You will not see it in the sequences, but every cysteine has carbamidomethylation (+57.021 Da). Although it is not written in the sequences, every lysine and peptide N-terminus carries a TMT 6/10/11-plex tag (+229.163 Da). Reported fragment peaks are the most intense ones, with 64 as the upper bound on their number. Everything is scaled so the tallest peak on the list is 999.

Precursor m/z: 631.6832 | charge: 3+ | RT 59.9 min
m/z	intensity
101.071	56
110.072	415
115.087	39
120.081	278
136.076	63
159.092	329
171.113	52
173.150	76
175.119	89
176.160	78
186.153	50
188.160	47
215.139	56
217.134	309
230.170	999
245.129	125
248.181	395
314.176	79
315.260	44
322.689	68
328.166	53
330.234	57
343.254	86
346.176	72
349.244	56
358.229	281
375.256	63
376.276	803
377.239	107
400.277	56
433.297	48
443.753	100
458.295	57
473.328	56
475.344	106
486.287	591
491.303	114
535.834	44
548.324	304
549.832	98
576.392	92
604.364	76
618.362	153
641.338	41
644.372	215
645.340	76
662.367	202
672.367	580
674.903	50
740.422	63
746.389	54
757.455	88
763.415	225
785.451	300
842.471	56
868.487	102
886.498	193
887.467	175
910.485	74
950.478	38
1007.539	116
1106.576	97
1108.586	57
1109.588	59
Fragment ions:
m/z 101.07: immonium Q
m/z 120.08: immonium F
m/z 159.09: immonium W
m/z 215.14: internal IT
m/z 217.13: internal PF-28
m/z 230.17: whole tag
m/z 245.13: internal PF
m/z 328.17: internal TPF-18
m/z 330.23: a1
m/z 346.18: internal TPF
m/z 358.23: b1
m/z 376.28: y1
m/z 458.30: a2
m/z 486.29: b2
m/z 491.30: y2
m/z 548.32: y3
m/z 644.37: a3
m/z 645.34: y4-17
m/z 662.37: y4
m/z 672.37: b3
m/z 746.39: y5-17
m/z 757.46: a4
m/z 763.42: y5
m/z 785.45: b4
m/z 868.49: b5-18
m/z 886.50: b5
m/z 910.49: y6
m/z 1007.54: y7
m/z 1108.59: y8
m/z 1109.59: y8+i
Proposed peptide: QQWITPFTNGDK - 0.99
Mods: only the fixed ones | Elemental formula: C81[13C]8H135N19[15N]2O24 | Cleavages seen: 11 of 11 | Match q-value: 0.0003 | Protein: Short-chain specific acyl-CoA dehydrogenase, mitochondrial (Acads, Q07417) | Position in protein: 137-148 | Organism: Mus musculus

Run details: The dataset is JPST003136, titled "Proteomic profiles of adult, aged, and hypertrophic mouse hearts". The sample derives from Mus musculus. The sample: strain: C57BL/6J; material: heart left ventricle. Protease: trypsin. MS instrument: Q Exactive | fragmentation: HCD.